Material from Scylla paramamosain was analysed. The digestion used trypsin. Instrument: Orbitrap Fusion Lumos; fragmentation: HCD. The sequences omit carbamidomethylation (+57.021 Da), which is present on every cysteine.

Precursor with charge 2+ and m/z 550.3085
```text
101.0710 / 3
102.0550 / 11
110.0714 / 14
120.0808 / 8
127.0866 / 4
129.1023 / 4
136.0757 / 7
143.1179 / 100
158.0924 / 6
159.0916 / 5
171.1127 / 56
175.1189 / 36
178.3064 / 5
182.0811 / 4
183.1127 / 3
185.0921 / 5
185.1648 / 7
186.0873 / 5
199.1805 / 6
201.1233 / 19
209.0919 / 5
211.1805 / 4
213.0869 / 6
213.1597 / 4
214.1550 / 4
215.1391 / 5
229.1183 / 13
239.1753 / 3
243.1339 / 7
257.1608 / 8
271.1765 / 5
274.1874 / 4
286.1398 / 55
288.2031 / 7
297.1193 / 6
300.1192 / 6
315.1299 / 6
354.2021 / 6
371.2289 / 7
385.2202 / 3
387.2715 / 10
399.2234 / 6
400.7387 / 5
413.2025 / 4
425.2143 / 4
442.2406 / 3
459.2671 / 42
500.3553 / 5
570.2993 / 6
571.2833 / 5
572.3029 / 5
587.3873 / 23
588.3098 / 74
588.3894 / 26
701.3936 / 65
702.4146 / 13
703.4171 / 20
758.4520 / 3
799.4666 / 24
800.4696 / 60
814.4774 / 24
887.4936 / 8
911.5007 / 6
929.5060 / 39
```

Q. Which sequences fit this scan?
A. GLDLIEGQVR (confidence 99%)

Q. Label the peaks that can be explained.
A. 101.0710 -> imm(Q); 102.0550 -> imm(E); 143.1179 -> a2; 158.0924 -> y1-17; 171.1127 -> b2; 175.1189 -> y1; 186.0873 -> int(GQ); 201.1233 -> int(LD-28); 215.1391 -> int(IE-28); 229.1183 -> int(LD); 243.1339 -> int(IE); 257.1608 -> y2-17; 274.1874 -> y2; 286.1398 -> b3; 297.1193 -> int(EGQ-18); 315.1299 -> int(EGQ); 371.2289 -> a4; 385.2202 -> y3-17; 399.2234 -> b4; 442.2406 -> y4-17; 459.2671 -> y4; 570.2993 -> y5-18; 571.2833 -> y5-17; 588.3098 -> y5; 701.3936 -> y6; 814.4774 -> y7; 911.5007 -> y8-18; 929.5060 -> y8

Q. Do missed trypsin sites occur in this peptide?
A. None were missed.

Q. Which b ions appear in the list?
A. b2, b3 and b4.

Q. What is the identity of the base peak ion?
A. What appears at m/z 143.1179 is a2, namely the first 2 residues (GL), charge 1+, minus CO.